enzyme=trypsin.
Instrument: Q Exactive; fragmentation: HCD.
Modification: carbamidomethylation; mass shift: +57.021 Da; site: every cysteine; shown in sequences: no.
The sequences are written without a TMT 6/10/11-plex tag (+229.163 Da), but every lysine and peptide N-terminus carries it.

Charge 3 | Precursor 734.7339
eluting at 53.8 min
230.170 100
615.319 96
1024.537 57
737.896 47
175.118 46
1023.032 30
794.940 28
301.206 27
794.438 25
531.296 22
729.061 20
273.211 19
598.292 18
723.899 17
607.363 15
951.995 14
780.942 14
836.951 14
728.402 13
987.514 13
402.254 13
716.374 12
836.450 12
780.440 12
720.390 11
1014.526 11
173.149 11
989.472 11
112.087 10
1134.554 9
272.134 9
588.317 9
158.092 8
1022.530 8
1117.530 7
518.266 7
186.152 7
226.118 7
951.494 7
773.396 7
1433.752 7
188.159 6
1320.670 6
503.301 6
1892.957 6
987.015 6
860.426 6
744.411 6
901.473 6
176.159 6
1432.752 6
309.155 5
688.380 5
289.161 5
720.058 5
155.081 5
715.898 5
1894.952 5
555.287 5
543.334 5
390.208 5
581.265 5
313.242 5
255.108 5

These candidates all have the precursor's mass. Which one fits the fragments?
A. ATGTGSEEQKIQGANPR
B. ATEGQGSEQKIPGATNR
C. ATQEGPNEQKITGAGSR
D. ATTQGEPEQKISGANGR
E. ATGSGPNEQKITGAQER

Result: B, ATEGQGSEQKIPGATNR. b and y ions matched: 6 for A, 21 for B, 8 for C, 7 for D and 5 for E.

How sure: near certain, 99%
Identified fragments: y1 +R at 175.12, y2 +N at 289.16, y3 +T at 390.21, y5 +GA at 518.27, y6 +P at 615.32, y7 +I at 728.40, y8 2+ +K at 543.33, y9 2+ +Q at 607.36, y14 2+ at 836.45, y16 2+ +TE at 951.49, b1 +A at 301.21, b2 +T at 402.25, b3 +E at 531.30, b4 +G at 588.32, b5 +Q at 716.37, b6 +G at 773.40, b7 +S at 860.43, b8 +E at 989.47, b9 +Q at 1117.53, b10 2+ +K at 737.90, b11 2+ +I at 794.44, y1-NH3 at 158.09, y2-NH3 at 272.13, y6-NH3 at 598.29, a1 at 273.21, a3 at 503.30, a5 at 688.38, precursor-NH3 3+ at 729.06, internal PG at 155.08, internal PGA at 226.12, immonium R-NH3 at 112.09, tag ion at 230.17, b11 2+ M+1 at 794.94, y14 2+ M+1 at 836.95, y16 2+ M+1 at 952.00